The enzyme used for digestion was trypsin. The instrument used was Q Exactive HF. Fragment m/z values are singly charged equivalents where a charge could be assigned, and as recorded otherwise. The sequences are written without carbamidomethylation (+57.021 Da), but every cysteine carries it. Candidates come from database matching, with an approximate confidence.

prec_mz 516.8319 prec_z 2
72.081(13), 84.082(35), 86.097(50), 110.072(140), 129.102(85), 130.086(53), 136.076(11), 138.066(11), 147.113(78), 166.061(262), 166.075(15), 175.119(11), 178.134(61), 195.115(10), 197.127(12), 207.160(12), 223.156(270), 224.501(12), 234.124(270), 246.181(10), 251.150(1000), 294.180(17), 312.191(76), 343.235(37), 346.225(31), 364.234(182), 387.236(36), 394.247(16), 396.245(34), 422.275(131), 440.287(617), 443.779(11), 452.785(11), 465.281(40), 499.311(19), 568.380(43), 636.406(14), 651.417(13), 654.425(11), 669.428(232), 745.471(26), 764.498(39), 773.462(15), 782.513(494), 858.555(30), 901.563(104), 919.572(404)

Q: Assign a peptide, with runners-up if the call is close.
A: {"LHLTKPPVK": 0.99}

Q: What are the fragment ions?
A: {"imm(V)": 72.081, "imm(K-NH3)": 84.082, "imm(L/I)": 86.097, "imm(H)": 110.072, "y1-H2O": 129.102, "y1-NH3": 130.086, "y1": 147.113, "int. PP": 195.115, "int. PV": 197.127, "a2": 223.156, "y2": 246.181, "b2": 251.150, "int. PPV": 294.180, "y3": 343.235, "b3-H2O": 346.225, "b3": 364.234, "b7++": 394.247, "y4-H2O": 422.275, "y4": 440.287, "b8++": 443.779, "b4": 465.281, "y5": 568.380, "y6-H2O": 651.417, "y6": 669.428, "y7-H2O": 764.498, "y7": 782.513, "y8-H2O": 901.563, "y8": 919.572}

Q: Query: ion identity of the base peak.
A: m/z 251.150 is assigned as b2, that is, the first 2 residues (LH), charge 1+.

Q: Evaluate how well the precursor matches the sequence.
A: From the calculated m/z, 516.8319, an error of +0.1 ppm follows.

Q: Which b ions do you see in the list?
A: b2, b3, b4, b7 and b8.